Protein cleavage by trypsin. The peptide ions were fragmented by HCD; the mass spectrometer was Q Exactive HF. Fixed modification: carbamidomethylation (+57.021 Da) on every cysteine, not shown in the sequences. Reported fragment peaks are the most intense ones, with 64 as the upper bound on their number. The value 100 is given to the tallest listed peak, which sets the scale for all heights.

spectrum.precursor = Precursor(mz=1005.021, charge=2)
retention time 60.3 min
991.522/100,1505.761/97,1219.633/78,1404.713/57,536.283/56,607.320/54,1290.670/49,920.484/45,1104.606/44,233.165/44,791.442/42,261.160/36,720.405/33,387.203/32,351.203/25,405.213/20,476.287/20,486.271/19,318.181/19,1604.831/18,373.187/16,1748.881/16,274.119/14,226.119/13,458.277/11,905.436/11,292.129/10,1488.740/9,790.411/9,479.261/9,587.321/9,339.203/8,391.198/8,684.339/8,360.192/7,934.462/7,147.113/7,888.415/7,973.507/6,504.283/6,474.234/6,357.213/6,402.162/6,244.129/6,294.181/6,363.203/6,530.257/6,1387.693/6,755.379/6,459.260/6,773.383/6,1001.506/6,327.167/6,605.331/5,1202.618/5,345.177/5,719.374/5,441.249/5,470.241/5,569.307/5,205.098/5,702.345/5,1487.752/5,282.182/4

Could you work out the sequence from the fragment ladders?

Neutral precursor mass: 2008.027 Da, from m/z 1005.021 at charge 2+.

y series, read from the C-terminus, beginning at water plus a proton (19.018):
y1 147.113: +128.095 = K
y2 294.181: +147.068 = F
y3 351.203: +57.022 = G
y4 479.261: +128.058 = Q
y5 536.283: +57.022 = G
y6 607.320: +71.037 = A
y7 720.405: +113.085 = L/I
y8 791.442: +71.037 = A
y9 920.484: +129.042 = E
y10 991.522: +71.038 = A
y11 1104.606: +113.084 = L/I
y12 1219.633: +115.027 = D
y13 1290.670: +71.037 = A
y14 1404.713: +114.043 = N
y15 1505.761: +101.048 = T
y16 1604.831: +99.070 = V
y18 1748.881: +144.050 = a gap consistent with G + S
Remainder from the last y ion to MH+: 260.15 = a gap consistent with F + L/I

b ladder from the N-terminus, baseline proton = 1.007:
b2 261.160: +260.153 = a gap consistent with F + L/I
b3 318.181: +57.021 = G
b4 405.213: +87.032 = S
b5 504.283: +99.070 = V
b6 605.331: +101.048 = T
b7 719.374: +114.043 = N
b8 790.411: +71.037 = A
b9 905.436: +115.025 = D

Putting the steps together: {260.153}GSVTNADLAEALAGQGFK. This is not a full sequence. Read L as L or I.

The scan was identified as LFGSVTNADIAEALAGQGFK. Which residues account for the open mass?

260.153 Da is LF, whose residues add up to 260.152.
Calculated mass 2008.027 Da; observed 2008.027 Da.

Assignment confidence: 0.99
Peak annotations:
- 147.113: y1
- 294.181: y2
- 351.203: y3
- 479.261: y4
- 536.283: y5
- 607.320: y6
- 720.405: y7
- 791.442: y8
- 920.484: y9
- 991.522: y10
- 1104.606: y11
- 1219.633: y12
- 1290.670: y13
- 1404.713: y14
- 1505.761: y15
- 1604.831: y16
- 1748.881: y18
- 261.160: b2
- 318.181: b3
- 405.213: b4
- 504.283: b5
- 605.331: b6
- 719.374: b7
- 790.411: b8
- 905.436: b9
- 973.507: y10-H2O
- 1387.693: y14-NH3
- 1487.752: y15-H2O
- 1488.740: y15-NH3
- 387.203: b4-H2O
- 486.271: b5-H2O
- 587.321: b6-H2O
- 702.345: b7-NH3
- 773.383: b8-NH3
- 888.415: b9-NH3
- 233.165: a2
- 476.287: a5
- 205.098: FG internal
- 226.119: GSV-H2O internal
- 244.129: GSV internal
- 274.119: FGS-H2O internal
- 292.129: FGS internal
- 345.177: GSVT internal
- 391.198: FGSV internal
- 402.162: TNAD internal